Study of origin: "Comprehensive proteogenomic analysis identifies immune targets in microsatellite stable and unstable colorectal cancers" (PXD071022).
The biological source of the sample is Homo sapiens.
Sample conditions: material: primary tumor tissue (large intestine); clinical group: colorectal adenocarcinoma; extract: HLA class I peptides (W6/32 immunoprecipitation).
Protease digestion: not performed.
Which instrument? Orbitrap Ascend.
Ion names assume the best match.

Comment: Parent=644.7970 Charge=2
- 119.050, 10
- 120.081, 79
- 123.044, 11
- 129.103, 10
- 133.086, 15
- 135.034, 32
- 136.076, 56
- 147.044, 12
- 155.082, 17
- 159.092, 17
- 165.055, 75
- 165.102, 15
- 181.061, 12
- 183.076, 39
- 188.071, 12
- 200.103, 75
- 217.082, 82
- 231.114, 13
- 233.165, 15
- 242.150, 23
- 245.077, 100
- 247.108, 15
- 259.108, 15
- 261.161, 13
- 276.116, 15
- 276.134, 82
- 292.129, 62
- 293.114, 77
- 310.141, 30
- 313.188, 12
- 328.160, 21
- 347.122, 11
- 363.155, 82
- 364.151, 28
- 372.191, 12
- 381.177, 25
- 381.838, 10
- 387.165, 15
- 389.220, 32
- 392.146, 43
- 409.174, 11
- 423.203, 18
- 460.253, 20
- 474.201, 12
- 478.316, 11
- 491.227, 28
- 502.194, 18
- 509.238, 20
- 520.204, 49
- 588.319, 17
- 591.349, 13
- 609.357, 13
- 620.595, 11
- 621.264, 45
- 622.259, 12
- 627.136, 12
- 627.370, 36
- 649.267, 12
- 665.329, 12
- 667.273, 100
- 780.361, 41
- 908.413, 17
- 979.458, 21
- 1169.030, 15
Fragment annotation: F immonium 120.081, Y immonium 136.076, int. QA 200.103, a2 217.082, int. FL-CO 233.165, int. LQ 242.150, b2 245.077, int. FL 261.161, int. FQ 276.134, y2-H2O 292.129, y2-NH3 293.114, y2 310.141, int. LQA 313.188, int. QAQ 328.160, a3 364.151, y3 381.177, int. QFL 389.220, b3 392.146, int. FQF 423.203, int. FLQA 460.253, y4-H2O 491.227, b4-H2O 502.194, y4 509.238, b4 520.204, b5-H2O 649.267, b5 667.273, b6 780.361, b7 908.413, b8 979.458
Ranking:
#1 DEFQFLQAQY (confidence 99%)
Mods: none
Molecular formula: C60H81N13O19
Calculated monoisotopic mass: 1287.5772 Da
Precursor mass error: +1.8 ppm
Explained intensity: 64%
Cleavages seen: 7 of 9
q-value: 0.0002
Taxon: Homo sapiens
Neutral mass: 1287.579 Da